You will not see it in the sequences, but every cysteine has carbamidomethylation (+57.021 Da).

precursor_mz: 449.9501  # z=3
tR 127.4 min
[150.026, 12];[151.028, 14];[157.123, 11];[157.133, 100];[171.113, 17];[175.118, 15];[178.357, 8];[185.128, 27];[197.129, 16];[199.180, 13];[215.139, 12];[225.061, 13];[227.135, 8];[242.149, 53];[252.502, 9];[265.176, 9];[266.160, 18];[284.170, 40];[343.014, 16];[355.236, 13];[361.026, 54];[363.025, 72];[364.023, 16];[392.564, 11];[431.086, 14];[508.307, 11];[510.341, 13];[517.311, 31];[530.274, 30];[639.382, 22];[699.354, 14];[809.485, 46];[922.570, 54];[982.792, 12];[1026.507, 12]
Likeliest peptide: AIIQLGIELIHK
Posterior probability: 0.99
Modified residues: none
Chemical formula: C63H110N16O16
Monoisotopic mass: 1346.8286 Da
Backbone bonds with an ion: 6 of 11
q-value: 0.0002
Protein match: Replicative DNA helicase (dnaB, O67450)
Precursor neutral mass: 1346.828 Da
Order not shown by the fragments: A1-I2, I3-Q4, G6-I7, H11-K12
Peak identities:
157.13	a2
185.13	b2
266.16	y2-H2O
284.17	y2
355.24	int. IIQ
510.34	y4
517.31	y9-NH3²⁺
639.38	y5
809.49	y7
922.57	y8

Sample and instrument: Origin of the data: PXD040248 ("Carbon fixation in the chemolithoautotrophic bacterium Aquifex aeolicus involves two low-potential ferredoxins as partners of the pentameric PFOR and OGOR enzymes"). This sample is of Aquifex aeolicus origin. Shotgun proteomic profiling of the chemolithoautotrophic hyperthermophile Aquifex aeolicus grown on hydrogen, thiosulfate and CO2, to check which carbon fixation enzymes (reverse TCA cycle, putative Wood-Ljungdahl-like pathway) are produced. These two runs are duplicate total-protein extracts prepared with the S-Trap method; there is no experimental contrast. Digested with trypsin. Which instrument and fragmentation? Q Exactive and HCD.